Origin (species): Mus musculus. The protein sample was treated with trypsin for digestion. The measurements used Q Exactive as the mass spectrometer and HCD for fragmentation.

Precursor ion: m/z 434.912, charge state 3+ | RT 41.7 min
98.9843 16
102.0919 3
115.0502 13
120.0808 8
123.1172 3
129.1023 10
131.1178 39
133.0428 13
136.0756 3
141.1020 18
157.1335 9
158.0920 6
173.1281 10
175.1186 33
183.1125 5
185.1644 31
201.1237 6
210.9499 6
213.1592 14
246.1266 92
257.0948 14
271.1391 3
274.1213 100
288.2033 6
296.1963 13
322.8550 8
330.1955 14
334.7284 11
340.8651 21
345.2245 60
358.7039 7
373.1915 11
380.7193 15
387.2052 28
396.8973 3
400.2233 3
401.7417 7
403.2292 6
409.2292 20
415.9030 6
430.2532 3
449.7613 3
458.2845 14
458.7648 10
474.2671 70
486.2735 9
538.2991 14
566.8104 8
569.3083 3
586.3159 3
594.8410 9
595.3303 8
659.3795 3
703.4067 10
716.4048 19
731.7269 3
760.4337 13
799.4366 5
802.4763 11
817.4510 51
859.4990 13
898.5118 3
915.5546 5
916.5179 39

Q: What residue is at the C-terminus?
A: Arginine (R).

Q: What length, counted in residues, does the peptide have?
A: A total of 10 residues.

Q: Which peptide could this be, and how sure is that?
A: IC[+57.0215]IVTK[+114.0429]EGIR
Certainty: 0.99

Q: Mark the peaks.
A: Imm-C(cam) 133.0428, y1-NH3 158.0920, int(VT-CO) 173.1281, y1 175.1186, int(VT-H2O) 183.1125, int(IV-CO) 185.1644, int(VT) 201.1237, int(IV) 213.1592, a2 246.1266, b2 274.1213, y2 288.2033, y3 345.2245, y5++ 358.7039, int(C[+57.0215]IV) 373.1915, b3 387.2052, y6-H2O++ 400.2233, y6++ 409.2292, y7-H2O++ 449.7613, y7++ 458.7648, y4 474.2671, b4 486.2735, b5-H2O 569.3083, y9-H2O++ 586.3159, y5 716.4048, y6-H2O 799.4366, y6 817.4510, y7-H2O 898.5118, y7 916.5179

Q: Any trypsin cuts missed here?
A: None.

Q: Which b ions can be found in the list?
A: b2, b3 and b4.

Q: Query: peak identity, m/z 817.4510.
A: That's y6 at m/z 817.4510, in other words the last 6 residues (TKEGIR), charge 1+.

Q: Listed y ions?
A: y1, y2, y3, y4, y5, y6 and y7.